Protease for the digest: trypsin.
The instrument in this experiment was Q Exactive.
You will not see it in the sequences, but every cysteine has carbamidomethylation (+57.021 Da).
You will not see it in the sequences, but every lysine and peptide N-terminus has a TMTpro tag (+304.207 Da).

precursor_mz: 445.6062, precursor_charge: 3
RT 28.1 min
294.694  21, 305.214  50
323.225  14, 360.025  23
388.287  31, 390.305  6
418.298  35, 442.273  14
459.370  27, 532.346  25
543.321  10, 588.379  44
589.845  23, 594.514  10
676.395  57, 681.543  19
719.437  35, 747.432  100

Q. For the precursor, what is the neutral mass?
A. Take the m/z, subtract 1.00728, multiply what remains by 3, and you get 1333.797 Da.

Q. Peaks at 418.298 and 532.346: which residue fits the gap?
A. The gap comes to 114.048. The residue that fits is asparagine (N), residue mass 114.043.

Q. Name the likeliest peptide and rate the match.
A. {"INSGAHK": "strong"}

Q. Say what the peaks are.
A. 747.432 b5; 676.395 b4; 305.214 tag ion; 588.379 y2; 719.437 a5; 418.298 b1; 532.346 b2; 294.694 y2 2+; 390.305 a1

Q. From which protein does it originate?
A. Apolipoprotein B-100 (APOB, P04114), residues 1636 to 1642.

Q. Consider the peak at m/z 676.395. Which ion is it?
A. m/z 676.395 represents b4, namely the first 4 residues (INSG), charge 1+.

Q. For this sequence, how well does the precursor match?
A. The error is +0.3 ppm, given a calculated m/z of 445.6061.

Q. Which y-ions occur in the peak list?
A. y2.